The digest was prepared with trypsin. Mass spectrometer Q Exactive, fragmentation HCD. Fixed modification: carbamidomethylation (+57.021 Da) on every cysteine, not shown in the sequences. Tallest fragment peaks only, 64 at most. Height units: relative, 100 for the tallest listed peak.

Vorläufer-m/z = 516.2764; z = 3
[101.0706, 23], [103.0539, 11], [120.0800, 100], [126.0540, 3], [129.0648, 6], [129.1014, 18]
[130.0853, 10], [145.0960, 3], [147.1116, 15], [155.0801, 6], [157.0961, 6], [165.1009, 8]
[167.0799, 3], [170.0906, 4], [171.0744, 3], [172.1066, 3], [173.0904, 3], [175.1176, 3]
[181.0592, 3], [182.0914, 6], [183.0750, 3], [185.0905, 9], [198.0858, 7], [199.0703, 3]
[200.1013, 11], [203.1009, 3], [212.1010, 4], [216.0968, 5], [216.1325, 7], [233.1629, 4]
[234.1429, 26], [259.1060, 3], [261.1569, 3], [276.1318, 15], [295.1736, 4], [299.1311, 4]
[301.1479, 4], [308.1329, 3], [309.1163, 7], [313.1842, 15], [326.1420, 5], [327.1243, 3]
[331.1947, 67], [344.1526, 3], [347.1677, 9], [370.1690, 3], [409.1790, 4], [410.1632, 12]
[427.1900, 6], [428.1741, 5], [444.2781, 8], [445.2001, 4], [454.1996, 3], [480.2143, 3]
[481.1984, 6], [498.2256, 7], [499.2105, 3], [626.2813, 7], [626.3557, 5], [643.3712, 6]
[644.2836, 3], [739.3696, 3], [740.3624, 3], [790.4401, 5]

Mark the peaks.
m/z 120.0800: immonium F
m/z 331.1947: y3
m/z 234.1429: y2
m/z 101.0706: a1
m/z 129.1014: y1-H2O
m/z 276.1318: int. FQ
m/z 313.1842: y3-H2O
m/z 147.1116: y1
m/z 200.1013: int. AQ
m/z 130.0853: y1-NH3
m/z 185.0905: int. PS
m/z 347.1677: int. FQA
m/z 444.2781: y4
m/z 198.0858: b2-H2O
m/z 216.1325: y2-H2O
m/z 626.2813: b6-H2O
m/z 498.2256: b5-H2O
m/z 157.0961: y3-H2O^2
m/z 643.3712: y6
m/z 427.1900: b4-H2O
m/z 155.0801: int. TA-H2O
m/z 428.1741: b4-NH3
m/z 790.4401: y7
m/z 216.0968: b2
m/z 326.1420: b3-H2O
m/z 301.1479: int. QTA
m/z 233.1629: int. LF-CO
m/z 445.2001: b4
m/z 327.1243: b3-NH3
m/z 167.0799: int. PS-H2O
m/z 173.0904: int. TA
m/z 199.0703: b2-NH3
m/z 145.0960: int. TA-CO
m/z 499.2105: b5-NH3
m/z 344.1526: b3
m/z 739.3696: b7-H2O
m/z 172.1066: int. AQ-CO
m/z 261.1569: int. LF

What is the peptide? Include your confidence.
QSQTAQLFQALPSK
Conf.: very high

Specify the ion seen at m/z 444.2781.
The ion at m/z 444.2781 is y4, corresponding to the last 4 residues (LPSK), charge 1+.